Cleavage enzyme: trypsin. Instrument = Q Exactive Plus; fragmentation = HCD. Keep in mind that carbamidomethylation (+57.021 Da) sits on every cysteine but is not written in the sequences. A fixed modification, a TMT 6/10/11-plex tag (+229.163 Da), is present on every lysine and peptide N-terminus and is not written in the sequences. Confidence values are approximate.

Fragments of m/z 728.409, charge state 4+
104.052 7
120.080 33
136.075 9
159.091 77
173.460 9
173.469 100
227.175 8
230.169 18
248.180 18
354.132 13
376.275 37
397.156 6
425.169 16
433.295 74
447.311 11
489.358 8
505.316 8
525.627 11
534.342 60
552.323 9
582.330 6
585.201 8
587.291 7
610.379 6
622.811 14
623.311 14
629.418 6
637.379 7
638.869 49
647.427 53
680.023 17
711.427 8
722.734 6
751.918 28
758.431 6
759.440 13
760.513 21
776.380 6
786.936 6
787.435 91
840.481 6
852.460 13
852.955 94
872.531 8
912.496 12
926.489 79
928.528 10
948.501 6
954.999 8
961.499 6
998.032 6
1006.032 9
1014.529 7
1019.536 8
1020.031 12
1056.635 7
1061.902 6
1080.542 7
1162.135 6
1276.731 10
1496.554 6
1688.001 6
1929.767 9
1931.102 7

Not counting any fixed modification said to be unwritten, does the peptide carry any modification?
Modifications to report: none.

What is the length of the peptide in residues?
20 residues.

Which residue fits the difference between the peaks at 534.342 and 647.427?
The residue matching the gap of 113.085 is leucine or isoleucine (L/I), residue mass 113.084.

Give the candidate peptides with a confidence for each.
GKTGTEMLPEAMFWLLLTGK
Posterior probability: 0.90

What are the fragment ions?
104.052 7 immonium M
120.080 33 immonium F
136.075 9 ?
159.091 77 immonium W
173.460 9 ?
173.469 100 ?
227.175 8 internal LL
230.169 18 whole tag
248.180 18 ?
354.132 13 ?
376.275 37 y1+
397.156 6 ?
425.169 16 ?
433.295 74 y2+
447.311 11 ?
489.358 8 ?
505.316 8 ?
525.627 11 ?
534.342 60 y3+
552.323 9 ?
582.330 6 b7++
585.201 8 ?
587.291 7 ?
610.379 6 ?
622.811 14 ?
623.311 14 ?
629.418 6 y4-H2O+
637.379 7 ?
638.869 49 b8++
647.427 53 y4+
680.023 17 ?
711.427 8 ?
722.734 6 ?
751.918 28 b10++
758.431 6 ?
759.440 13 ?
760.513 21 y5+
776.380 6 ?
786.936 6 ?
787.435 91 b11++
840.481 6 ?
852.460 13 ?
852.955 94 b12++
872.531 8 ?
912.496 12 ?
926.489 79 b13++
928.528 10 ?
948.501 6 ?
954.999 8 ?
961.499 6 ?
998.032 6 ?
1006.032 9 ?
1014.529 7 ?
1019.536 8 b14++
1020.031 12 b14++ isotope
1056.635 7 ?
1061.902 6 ?
1080.542 7 ?
1162.135 6 ?
1276.731 10 b8+
1496.554 6 ?
1688.001 6 ?
1929.767 9 ?
1931.102 7 ?

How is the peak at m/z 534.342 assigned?
Peak m/z 534.342 -> y3+: the last 3 residues (TGK), charge 1+.